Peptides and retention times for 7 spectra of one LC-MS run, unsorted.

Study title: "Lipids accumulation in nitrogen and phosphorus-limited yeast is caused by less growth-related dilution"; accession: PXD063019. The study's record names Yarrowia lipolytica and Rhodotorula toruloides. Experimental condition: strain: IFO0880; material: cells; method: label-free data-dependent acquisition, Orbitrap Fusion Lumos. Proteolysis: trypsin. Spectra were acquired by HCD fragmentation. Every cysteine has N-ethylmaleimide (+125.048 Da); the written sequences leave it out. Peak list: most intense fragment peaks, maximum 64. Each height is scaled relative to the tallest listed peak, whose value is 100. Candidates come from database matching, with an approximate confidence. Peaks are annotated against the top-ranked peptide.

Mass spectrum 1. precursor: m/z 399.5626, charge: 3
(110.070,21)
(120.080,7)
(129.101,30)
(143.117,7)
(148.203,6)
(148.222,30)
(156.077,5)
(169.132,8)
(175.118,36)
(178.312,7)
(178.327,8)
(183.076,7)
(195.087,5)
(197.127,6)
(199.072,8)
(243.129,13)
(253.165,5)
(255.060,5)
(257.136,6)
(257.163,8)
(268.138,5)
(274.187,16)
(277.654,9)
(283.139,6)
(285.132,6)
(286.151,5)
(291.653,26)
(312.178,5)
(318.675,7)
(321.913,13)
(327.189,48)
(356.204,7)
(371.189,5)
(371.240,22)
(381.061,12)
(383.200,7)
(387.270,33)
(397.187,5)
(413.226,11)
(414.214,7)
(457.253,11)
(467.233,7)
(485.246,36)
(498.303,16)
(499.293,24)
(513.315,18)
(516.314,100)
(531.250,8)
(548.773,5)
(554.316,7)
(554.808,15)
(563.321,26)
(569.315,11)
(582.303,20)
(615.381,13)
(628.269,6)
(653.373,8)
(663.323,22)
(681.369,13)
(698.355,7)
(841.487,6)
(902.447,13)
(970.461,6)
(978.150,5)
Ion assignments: y4 = 516.314, y1 = 175.118, b4 = 485.246, y3 = 387.270, y9++ = 563.321, b5++ = 291.653, y8++ = 499.293, b5 = 582.303, y2 = 274.187, y4-H2O = 498.303, y9-NH3++ = 554.808, y5 = 615.381, b6 = 681.369, b4++ = 243.129, a4 = 457.253, y2-NH3 = 257.163, a6 = 653.373, int. PV-CO = 169.132, b3 = 356.204, y9-H2O++ = 554.316, b4-H2O = 467.233, b2-NH3 = 183.076, b5-NH3++ = 283.139, int. PV = 197.127, y7 = 841.487, int. RE = 286.151, int. RE-H2O = 268.138
Candidate peptides:
1. AQREPVELVR: 0.99
RT: 32.5 min

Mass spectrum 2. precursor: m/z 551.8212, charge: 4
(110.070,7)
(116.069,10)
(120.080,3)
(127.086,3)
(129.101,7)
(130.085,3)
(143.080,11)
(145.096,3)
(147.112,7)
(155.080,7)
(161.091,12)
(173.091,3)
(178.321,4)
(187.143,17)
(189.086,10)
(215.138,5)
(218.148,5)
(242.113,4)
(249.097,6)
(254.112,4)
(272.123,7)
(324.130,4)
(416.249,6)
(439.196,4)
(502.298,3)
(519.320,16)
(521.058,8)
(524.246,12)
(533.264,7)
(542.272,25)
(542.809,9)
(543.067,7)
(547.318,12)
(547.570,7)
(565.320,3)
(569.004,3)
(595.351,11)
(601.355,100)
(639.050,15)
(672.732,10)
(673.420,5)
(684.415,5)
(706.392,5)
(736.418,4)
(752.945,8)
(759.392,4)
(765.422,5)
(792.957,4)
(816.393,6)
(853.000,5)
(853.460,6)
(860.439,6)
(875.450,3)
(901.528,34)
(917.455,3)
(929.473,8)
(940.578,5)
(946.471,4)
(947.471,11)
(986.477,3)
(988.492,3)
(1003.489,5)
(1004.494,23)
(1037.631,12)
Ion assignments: y18+++ = 601.355, y18++ = 901.528, int. TI-CO = 187.143, y11++ = 519.320, y19+++ = 639.050, y11 = 1037.631, parent-H2O++++ = 547.318, a2 = 161.091, b2 = 189.086, y20+++ = 672.732, y15++ = 752.945, y1 = 147.112, imm H = 110.070, y1-H2O = 129.101, parent-H2O++++ iso1 = 547.570, int. PG = 155.080, b3-H2O = 272.123, y14++ = 684.415, y7 = 673.420, y2 = 218.148, int. TI = 215.138, y10 = 940.578, y17++ = 853.000, y1-NH3 = 130.085, y17+++ = 569.004, int. PG-CO = 127.086, y15+++ = 502.298
Candidate peptides:
1. STTIPSLHTTKPPGISALALAK: 0.99
RT: 63.0 min

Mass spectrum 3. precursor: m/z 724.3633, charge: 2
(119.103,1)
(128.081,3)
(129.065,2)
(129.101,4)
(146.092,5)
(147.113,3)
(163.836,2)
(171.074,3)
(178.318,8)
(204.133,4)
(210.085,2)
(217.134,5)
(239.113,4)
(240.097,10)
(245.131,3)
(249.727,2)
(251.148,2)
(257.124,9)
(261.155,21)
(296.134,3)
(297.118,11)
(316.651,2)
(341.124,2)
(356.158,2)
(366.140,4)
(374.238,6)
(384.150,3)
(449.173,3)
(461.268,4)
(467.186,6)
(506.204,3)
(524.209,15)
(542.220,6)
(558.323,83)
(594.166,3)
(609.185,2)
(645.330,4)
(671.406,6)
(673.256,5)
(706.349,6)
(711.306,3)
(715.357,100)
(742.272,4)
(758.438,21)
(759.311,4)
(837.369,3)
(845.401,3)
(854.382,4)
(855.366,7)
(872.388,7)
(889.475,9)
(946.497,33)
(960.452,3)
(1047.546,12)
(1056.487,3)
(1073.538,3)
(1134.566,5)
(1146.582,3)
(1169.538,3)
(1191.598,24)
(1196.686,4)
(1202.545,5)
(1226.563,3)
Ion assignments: parent-H2O++ = 715.357, y6 = 558.323, y10 = 946.497, y13 = 1191.598, y3 = 261.155, y8 = 758.438, y11 = 1047.546, b3-NH3 = 297.118, b2-NH3 = 240.097, y9 = 889.475, b2 = 257.124, b9-H2O = 872.388, b6-NH3 = 542.220, y7 = 671.406, y4 = 374.238, b7-NH3 = 673.256, b2-H2O = 239.113, b8-H2O = 759.311, y2 = 204.133, y5 = 461.268, y1-H2O = 129.101, b3-H2O = 296.134, y1 = 147.113, b4-NH3 = 384.150
Candidate peptides:
1. QQGSTGMSIPSIGGK: 0.99
RT: 51.3 min

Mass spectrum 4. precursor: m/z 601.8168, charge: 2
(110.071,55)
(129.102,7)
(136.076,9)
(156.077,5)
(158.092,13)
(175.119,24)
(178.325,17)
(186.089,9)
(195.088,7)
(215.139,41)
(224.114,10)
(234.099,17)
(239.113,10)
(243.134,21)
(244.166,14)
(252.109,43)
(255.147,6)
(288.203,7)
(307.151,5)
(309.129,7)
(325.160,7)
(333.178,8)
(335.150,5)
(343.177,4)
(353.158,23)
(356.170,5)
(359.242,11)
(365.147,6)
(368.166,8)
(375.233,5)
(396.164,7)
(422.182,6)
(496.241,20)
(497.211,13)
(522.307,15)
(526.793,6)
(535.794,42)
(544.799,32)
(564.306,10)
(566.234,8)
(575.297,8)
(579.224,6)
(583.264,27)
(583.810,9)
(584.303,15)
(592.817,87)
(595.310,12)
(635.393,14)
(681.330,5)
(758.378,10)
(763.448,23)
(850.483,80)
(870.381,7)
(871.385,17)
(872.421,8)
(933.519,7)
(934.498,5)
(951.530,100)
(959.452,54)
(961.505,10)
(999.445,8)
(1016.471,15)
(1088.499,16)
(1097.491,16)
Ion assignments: y8 = 951.530, parent-H2O++ = 592.817, y7 = 850.483, imm H = 110.071, b3 = 252.109, y9-H2O++ = 535.794, y9++ = 544.799, y1 = 175.119, b4 = 353.158, y6 = 763.448, b3-H2O = 234.099, y4 = 522.307, y5 = 635.393, y1-NH3 = 158.092, y3 = 359.242, y10-H2O++ = 564.306, a3 = 224.114, int. HT = 239.113, imm Y = 136.076, int. GH = 195.088, y2 = 288.203, y8-H2O = 933.519, b5-H2O = 422.182, b7 = 681.330, y8-NH3 = 934.498, b4-H2O = 335.150
Candidate peptides:
1. GGHTSQLYALR: 0.99
RT: 34.8 min

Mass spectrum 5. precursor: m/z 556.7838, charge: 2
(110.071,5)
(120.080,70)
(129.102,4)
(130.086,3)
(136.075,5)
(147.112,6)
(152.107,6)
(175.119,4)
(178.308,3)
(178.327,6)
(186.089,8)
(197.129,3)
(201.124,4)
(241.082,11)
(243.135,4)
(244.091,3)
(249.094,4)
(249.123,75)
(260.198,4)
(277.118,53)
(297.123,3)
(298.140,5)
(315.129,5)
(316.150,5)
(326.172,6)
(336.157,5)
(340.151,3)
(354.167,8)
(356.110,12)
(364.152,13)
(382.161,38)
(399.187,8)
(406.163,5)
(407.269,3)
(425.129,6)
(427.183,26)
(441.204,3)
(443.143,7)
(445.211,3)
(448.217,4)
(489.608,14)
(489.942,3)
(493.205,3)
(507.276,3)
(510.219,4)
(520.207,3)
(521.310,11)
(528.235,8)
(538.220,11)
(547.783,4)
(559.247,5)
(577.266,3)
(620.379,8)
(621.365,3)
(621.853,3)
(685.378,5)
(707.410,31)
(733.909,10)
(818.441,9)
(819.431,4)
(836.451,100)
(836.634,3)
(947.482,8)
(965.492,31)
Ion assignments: y7 = 836.451, a2 = 249.123, imm F = 120.080, b2 = 277.118, y8 = 965.492, y6 = 707.410, y4 = 521.310, y7-H2O = 818.441, y5 = 620.379, y8-H2O = 947.482, y1 = 147.112, int. ESV = 316.150, int. ESV-H2O = 298.140, b3 = 406.163, parent-H2O++ = 547.783, y2 = 260.198, y1-H2O = 129.102, int. SVNF = 448.217, y7-NH3 = 819.431, y3 = 407.269, y1-NH3 = 130.086
Candidate peptides:
1. FEESVNFIK: 0.99
RT: 58.5 min

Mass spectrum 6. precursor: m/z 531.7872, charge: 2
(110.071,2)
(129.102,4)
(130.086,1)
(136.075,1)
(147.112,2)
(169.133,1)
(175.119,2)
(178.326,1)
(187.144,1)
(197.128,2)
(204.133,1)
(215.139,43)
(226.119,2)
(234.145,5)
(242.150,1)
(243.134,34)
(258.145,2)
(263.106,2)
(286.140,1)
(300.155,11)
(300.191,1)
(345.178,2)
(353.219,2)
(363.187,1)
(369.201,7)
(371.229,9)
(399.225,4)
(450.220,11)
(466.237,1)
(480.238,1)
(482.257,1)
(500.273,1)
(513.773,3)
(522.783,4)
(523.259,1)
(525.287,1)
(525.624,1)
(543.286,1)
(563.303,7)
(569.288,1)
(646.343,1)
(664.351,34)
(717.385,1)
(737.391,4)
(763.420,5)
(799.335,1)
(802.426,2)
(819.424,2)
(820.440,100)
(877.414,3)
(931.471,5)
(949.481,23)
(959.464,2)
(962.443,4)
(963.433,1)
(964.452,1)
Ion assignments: y8 = 820.440, a2 = 215.139, b2 = 243.134, y6 = 664.351, y9 = 949.481, y4 = 450.220, b3 = 300.155, a4 = 371.229, y5 = 563.303, y7 = 763.420, y9-H2O = 931.471, y2 = 234.145, parent-H2O++ = 522.783, y1-H2O = 129.102, b4 = 399.225, y1 = 147.112, y8-H2O = 802.426, y3-H2O = 345.178, int. GVT = 258.145, b5-H2O = 482.257, y6-H2O = 646.343, int. EGV = 286.140, y9-H2O++ = 466.237, b5 = 500.273, y3 = 363.187, y1-NH3 = 130.086
Candidate peptides:
1. LEGVTISESK: 0.99
RT: 37.0 min

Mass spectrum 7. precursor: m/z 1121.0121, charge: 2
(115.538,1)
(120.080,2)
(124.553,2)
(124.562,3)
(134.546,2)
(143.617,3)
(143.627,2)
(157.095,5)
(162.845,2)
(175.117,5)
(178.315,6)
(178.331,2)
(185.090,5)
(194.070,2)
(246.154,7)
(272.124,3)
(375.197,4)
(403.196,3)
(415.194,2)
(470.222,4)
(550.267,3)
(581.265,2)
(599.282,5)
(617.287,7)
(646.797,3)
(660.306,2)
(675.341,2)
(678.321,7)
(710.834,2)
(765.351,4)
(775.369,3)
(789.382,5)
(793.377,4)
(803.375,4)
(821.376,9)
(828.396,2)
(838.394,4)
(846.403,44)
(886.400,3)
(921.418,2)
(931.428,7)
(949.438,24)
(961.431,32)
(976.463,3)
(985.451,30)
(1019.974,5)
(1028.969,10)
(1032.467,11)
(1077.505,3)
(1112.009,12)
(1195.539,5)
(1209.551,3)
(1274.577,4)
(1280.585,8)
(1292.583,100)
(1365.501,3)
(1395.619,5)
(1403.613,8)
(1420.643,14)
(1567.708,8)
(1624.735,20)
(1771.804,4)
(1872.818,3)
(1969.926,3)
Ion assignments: y14 = 1292.583, y10 = 846.403, y11 = 961.431, y20++ = 985.451, b9 = 949.438, y17 = 1624.735, y15 = 1420.643, parent-H2O++ = 1112.009, y12 = 1032.467, y21++ = 1028.969, b8 = 821.376, y15-NH3 = 1403.613, y16 = 1567.708, b12 = 1280.585, int. PTFGFQ = 678.321, y2 = 246.154, b9-H2O = 931.428, b6 = 617.287, b6-H2O = 599.282, y21-H2O++ = 1019.974, b2 = 185.090, a2 = 157.095, y13 = 1195.539, y9 = 789.382, b13 = 1395.619, y1 = 175.117, b8-H2O = 803.375, y14-H2O = 1274.577, y18 = 1771.804, y3 = 375.197, b5 = 470.222, y20 = 1969.926, int. PTFGF = 550.267, y14++ = 646.797, b11 = 1209.551, y18++ = 886.400, int. PTFG = 403.196, y22++ = 1077.505, y20-H2O++ = 976.463, b3 = 272.124, y19 = 1872.818, y15++ = 710.834, y7 = 675.341, imm F = 120.080, y10-H2O = 828.396
Candidate peptides:
1. SPSPTFGFQPYAN(+0.98)GGGGGSVEAR: 0.99
RT: 61.7 min